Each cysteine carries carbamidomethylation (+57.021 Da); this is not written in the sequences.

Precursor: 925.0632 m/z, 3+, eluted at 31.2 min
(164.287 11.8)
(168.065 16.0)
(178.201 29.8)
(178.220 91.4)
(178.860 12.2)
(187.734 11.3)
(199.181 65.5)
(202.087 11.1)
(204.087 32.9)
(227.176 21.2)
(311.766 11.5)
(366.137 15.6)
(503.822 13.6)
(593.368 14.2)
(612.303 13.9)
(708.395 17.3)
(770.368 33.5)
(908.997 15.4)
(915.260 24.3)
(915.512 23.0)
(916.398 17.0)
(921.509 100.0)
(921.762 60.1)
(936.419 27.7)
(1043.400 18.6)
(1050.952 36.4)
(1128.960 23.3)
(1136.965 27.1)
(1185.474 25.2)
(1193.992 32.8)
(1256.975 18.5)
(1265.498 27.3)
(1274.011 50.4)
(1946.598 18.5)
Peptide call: LLCNGDNDCGDQSDEANCRRIYK
Chance of being right: 90%
Close rivals: none found
Mods: only the fixed ones | Elemental formula: C108H173N37O43S3 | Calculated monoisotopic mass: 2772.1650 Da | Precursor error: +1.0 ppm | Intensity explained: 36% | Measured neutral mass: 2772.168 Da
Ion assignments: a_2 199.181 | b_2 227.176 | y_12^2+ 770.368 | y_15^2+ 936.419 | y_17^2+ 1050.952 | y_19^2+ 1136.965 | y_20-NH3^2+ 1185.474 | y_20^2+ 1193.992 | y_21-NH3^2+ 1265.498 | y_21^2+ 1274.011

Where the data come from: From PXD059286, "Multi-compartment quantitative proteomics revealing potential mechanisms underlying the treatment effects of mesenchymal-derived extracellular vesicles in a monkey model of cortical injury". Organism(s): Macaca mulatta. Conditions of this sample: material: depleted plasma; health: cortical injury of primary motor cortex; time: 14 days after injury (before second infusion). Peptides were generated by digestion with trypsin. Data were collected with HCD fragmentation on Orbitrap Fusion Lumos.